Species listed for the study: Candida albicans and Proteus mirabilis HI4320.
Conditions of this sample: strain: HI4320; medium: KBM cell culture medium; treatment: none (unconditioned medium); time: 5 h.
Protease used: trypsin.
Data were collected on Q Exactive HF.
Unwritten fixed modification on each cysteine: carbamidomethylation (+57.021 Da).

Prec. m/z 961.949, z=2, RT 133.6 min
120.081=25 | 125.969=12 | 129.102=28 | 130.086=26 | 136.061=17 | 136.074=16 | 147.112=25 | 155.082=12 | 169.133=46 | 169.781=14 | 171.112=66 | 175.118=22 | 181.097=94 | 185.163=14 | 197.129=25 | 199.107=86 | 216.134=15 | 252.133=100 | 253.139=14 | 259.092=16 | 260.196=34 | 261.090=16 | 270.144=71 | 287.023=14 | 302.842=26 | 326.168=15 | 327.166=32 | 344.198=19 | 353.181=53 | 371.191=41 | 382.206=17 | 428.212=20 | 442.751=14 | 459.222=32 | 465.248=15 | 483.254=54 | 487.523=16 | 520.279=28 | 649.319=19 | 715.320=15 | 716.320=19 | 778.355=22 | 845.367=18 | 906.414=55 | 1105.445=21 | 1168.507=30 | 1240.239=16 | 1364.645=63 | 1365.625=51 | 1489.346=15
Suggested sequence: GMPTATPVFDGAEEMEIK (90%)
PTMs: none
Calculated mass: 1921.8802 Da
Intensity explained: 40%
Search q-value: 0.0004
Organism: Proteus mirabilis
Fragment annotation: 120.08 (imm(F)), 129.10 (y1-H2O), 130.09 (y1-NH3), 147.11 (y1), 252.13 (PTA-H2O internal), 260.20 (y2), 270.14 (PTA internal), 344.20 (PVF internal), 371.19 (PTAT internal), 459.22 (PVFD internal), 520.28 (y4), 649.32 (y5), 778.36 (y6), 906.41 (y8), 1168.51 (y10), 1364.65 (y12)